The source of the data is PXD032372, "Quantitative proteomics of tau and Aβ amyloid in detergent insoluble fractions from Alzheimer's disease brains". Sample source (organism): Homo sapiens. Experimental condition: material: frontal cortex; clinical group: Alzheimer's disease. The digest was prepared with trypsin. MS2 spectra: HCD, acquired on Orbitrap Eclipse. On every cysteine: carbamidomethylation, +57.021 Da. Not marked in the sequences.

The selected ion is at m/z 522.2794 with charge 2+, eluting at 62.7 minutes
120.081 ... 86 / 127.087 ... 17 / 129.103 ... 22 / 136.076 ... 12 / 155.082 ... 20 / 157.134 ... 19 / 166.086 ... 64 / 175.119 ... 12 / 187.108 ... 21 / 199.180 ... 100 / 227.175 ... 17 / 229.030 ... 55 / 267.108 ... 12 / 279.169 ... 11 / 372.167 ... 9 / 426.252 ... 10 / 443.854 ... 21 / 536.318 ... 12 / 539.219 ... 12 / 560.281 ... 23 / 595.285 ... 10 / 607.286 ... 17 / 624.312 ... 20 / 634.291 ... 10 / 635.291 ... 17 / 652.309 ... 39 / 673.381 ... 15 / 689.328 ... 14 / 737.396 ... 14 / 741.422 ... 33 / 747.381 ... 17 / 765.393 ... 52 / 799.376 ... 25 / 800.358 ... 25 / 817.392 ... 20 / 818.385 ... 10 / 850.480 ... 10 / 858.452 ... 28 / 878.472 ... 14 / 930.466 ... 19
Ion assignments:
ion	m/z
y1 +F	166.086
y2 +I	279.169
y5 +HSG	560.281
y6 +E	689.328
y7 +Q	817.392
y8 +L	930.466
b2 +LL	227.175
b7	765.393
b8 +I	878.472
y7-H2O	799.376
y7-NH3	800.358
b7-H2O	747.381
a2	199.180
a7	737.396
a8	850.480
int(EH)	267.108
imm. F	120.081
Call: LLQEHSGIF - 0.99
Mods: none
Precursor error: -0.5 ppm
Bonds covered: 6 of 8
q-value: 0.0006
Taxon: Homo sapiens
Measured neutral mass: 1042.544 Da
Termini: one end was not made by the enzyme
Stretches of unproven order: H5-G7